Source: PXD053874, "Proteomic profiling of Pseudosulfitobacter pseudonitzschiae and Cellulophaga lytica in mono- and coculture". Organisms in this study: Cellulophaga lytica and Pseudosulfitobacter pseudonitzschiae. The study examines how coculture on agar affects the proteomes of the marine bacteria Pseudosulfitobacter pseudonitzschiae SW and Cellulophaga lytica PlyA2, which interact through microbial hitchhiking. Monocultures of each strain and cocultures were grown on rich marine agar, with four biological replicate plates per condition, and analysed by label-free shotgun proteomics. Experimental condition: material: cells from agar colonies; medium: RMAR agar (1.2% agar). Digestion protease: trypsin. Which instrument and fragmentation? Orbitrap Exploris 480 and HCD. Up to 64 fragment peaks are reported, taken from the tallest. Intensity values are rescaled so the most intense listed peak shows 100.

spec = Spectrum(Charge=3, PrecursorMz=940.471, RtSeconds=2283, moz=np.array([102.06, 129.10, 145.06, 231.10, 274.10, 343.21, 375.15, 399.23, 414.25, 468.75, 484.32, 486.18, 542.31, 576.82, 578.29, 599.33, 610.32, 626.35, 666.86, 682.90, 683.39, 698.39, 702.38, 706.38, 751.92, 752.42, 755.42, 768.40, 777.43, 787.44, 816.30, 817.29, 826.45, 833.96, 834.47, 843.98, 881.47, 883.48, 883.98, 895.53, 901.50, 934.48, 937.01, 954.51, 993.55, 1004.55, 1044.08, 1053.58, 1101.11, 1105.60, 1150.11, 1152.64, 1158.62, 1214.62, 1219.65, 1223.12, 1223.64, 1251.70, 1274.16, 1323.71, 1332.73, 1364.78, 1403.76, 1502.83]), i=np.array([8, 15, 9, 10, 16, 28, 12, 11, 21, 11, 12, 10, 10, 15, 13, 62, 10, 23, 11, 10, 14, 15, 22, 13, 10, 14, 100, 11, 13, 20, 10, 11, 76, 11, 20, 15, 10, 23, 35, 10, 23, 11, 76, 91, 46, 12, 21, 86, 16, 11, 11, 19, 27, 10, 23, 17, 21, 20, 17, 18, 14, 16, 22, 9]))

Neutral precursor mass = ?
M = (m/z − 1.00728) × 3 = 2818.391 Da.

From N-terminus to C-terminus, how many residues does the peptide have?
Residues: 28.

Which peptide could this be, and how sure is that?
SGETEDNTIADLAVALNTGQIKTGSASR
Confidence: 99%

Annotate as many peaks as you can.
y6 (578.29); y7 (706.38); y10 (1004.55); y11 (1105.60); y12 (1219.65); y12(2+) (610.32); y13 (1332.73); y13(2+) (666.86); y14 (1403.76); y14(2+) (702.38); y15 (1502.83); y15(2+) (751.92); y16(2+) (787.44); y17(2+) (843.98); y18(2+) (901.50); y19(2+) (937.01); y20(2+) (993.55); y21(2+) (1044.08); y22(2+) (1101.11); y23(2+) (1158.62); y24(2+) (1223.12); b2 (145.06); b3 (274.10); b4 (375.15); y23-17(2+) (1150.11); y24-17(2+) (1214.62); b5-18 (486.18); b8-18 (816.30); b8-17 (817.29); precursor-18(3+) (934.48); int(DLAV) (399.23); Imm-E (102.06); y15(2+) M+1 (752.42)
Likely interfering peptide: IKLEPSQVQEVLMGNVVQAGVGQAPAR, 3+, precursor 940.18. Ions: y3 (343.21); y4 (414.25); b4 (484.32); y5 (542.31); y6 (599.33); y8 (755.42); y9 (826.45); b8 (895.53); y10 (954.51); y11 (1053.58); b11 (1251.70); y14 (1323.71); b12 (1364.78)